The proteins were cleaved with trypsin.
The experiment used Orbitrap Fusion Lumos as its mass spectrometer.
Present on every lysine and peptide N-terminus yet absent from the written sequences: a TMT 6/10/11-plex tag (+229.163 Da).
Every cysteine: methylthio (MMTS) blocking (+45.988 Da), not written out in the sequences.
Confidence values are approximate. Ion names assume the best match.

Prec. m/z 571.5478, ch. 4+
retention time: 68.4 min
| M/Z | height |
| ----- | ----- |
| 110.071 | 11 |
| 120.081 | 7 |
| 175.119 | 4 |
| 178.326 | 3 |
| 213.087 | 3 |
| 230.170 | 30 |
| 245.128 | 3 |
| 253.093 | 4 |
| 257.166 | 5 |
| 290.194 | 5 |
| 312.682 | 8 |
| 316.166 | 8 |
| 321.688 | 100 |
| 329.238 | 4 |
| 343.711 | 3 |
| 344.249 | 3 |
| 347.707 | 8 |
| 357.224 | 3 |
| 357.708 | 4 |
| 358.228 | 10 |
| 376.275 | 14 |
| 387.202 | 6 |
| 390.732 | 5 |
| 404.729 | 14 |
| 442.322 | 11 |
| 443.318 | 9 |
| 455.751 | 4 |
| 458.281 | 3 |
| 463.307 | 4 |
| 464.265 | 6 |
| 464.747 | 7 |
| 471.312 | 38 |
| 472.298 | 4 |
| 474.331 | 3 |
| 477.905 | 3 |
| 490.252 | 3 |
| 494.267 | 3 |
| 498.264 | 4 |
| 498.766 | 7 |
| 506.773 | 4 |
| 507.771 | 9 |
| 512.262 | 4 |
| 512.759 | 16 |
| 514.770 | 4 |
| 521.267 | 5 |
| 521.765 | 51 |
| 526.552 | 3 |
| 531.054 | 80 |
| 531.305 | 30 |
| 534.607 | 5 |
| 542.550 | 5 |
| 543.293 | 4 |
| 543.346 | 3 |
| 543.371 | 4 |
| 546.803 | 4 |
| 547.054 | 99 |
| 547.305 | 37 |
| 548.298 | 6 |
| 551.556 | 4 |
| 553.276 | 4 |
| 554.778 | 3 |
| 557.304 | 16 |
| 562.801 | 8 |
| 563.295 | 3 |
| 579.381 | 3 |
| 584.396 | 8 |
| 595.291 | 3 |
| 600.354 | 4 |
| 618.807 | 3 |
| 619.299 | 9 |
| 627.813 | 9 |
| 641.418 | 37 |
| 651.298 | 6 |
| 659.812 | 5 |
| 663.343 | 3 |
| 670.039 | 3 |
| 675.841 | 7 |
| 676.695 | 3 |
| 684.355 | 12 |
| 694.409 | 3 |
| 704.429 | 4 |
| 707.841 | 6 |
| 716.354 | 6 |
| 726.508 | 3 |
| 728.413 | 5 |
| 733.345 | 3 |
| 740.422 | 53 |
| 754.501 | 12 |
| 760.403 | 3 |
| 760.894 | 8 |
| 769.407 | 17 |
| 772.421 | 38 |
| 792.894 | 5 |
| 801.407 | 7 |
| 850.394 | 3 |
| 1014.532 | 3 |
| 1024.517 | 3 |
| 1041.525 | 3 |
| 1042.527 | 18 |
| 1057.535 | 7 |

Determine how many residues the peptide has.
17 residues in total.

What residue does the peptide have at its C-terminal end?
The residue is arginine (R).

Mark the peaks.
321.688 = y5-H3PO4++, 547.054 = p-H3PO4++++, 772.421 = b12++, 471.312 = b3+, 547.305 = p-H3PO4++++ M+1, 641.418 = b5+, 230.170 = whole tag, 754.501 = b6+, 358.228 = b2+, 443.318 = a3+, 584.396 = b4+, 801.407 = y13-H3PO4++, 716.354 = y11-H3PO4++, 659.812 = y10-H3PO4++, 257.166 = y4-H3PO4++, 175.119 = y1+, 850.394 = y13++, 726.508 = a6+, 357.224 = y3-H3PO4+, 595.291 = y9-H3PO4++

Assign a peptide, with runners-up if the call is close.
{"AGLLGLLEEM(+15.99)RDERLS(+79.97)R": "confident"}